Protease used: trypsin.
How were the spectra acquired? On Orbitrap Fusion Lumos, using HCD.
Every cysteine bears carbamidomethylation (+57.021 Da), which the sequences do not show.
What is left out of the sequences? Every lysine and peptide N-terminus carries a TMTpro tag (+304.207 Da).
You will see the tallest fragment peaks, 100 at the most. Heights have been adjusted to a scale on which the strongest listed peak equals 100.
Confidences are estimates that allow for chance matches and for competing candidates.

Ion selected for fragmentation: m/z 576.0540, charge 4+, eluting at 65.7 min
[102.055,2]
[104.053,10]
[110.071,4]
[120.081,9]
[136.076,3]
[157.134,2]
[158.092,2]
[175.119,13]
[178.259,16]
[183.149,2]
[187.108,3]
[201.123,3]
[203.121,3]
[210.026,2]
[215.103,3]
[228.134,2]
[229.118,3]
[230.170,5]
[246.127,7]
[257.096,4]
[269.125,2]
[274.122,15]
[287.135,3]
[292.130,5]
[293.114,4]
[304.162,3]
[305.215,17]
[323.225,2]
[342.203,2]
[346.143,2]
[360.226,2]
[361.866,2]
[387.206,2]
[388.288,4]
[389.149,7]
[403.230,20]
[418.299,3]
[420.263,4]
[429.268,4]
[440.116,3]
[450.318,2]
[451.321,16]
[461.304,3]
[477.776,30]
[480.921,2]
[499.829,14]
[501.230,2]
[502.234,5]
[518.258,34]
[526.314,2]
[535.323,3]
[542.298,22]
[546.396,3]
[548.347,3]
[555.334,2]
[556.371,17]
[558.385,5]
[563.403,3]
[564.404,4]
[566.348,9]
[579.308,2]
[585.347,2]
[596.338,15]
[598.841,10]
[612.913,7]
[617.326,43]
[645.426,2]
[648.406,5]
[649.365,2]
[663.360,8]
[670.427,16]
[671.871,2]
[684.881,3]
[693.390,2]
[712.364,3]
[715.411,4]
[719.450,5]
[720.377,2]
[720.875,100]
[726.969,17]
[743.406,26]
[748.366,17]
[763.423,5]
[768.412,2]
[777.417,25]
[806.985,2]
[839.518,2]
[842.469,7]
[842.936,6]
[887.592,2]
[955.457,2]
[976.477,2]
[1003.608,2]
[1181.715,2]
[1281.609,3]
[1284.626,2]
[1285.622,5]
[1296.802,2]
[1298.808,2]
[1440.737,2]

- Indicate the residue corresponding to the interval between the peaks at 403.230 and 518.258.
  The spacing of 115.028 matches aspartate (D), whose residue mass is 115.027.

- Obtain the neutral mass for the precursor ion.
  2300.187 Da, i.e. (m/z − 1.00728) × 4.

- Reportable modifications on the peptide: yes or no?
  Modified: yes (deamidation on N5).

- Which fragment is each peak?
  720.88	b9++
617.33	y5+
518.26	y4+
477.78	b5++
777.42	b10++
542.30	b6++
403.23	y3+
748.37	y6+
305.22	cleaved tag
175.12	y1+
104.05	imm M
598.84	b7++
663.36	b8++
842.94	b11++
110.07	imm H
420.26	b4++
304.16	y2+
229.12	internal-DL
201.12	internal-DL-CO
187.11	internal-VD-CO
712.36	b9-NH3++
215.10	internal-VD
287.14	y2-NH3+
102.06	imm E
480.92	b9+++
501.23	y4-NH3+
346.14	internal-MVD
976.48	y8+
158.09	y1-NH3+
839.52	b4+
361.87	b6+++
1440.74	b9+
768.41	b10-H2O++

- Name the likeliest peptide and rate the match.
  HRLQN[+0.9840]EIEDLMVDVER - 0.99

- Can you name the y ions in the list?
  y1, y2, y3, y4, y5, y6 and y8.